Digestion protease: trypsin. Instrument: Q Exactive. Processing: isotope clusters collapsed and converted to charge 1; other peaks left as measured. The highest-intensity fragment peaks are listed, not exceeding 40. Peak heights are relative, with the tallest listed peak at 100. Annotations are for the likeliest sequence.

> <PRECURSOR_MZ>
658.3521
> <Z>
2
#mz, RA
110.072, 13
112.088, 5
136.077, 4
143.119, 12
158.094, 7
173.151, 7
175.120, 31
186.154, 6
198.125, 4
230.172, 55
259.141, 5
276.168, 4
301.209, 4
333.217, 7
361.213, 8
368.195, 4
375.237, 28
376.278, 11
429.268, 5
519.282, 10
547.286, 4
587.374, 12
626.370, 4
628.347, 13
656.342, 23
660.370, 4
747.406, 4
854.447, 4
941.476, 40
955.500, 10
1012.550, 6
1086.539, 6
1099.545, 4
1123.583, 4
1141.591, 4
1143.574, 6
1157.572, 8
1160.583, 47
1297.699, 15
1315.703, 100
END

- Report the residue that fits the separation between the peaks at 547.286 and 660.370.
  Subtraction gives 113.084, which matches the residue mass of leucine or isoleucine (L/I) (113.084).

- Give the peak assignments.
  110.072 (imm(H)) | 112.088 (imm(R-NH3)) | 158.094 (y1-NH3) | 175.120 (y1) | 230.172 (intact tag) | 259.141 (y2-NH3) | 276.168 (y2) | 333.217 (a1) | 361.213 (b1) | 375.237 (y3) | 519.282 (b3) | 547.286 (y5) | 628.347 (a4) | 656.342 (b4) | 660.370 (y6) | 854.447 (y8) | 941.476 (b7) | 955.500 (y9) | 1123.583 (b9-H2O) | 1141.591 (b9) | 1315.703 (prec)

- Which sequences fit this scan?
  #1 (+229.16)-MTGHLGDVTR 99%

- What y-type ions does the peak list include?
  y1, y2, y3, y5, y6, y8 and y9.

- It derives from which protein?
  Large ribosomal subunit protein uL3 (rplC, Q0K619), residues 164 to 173.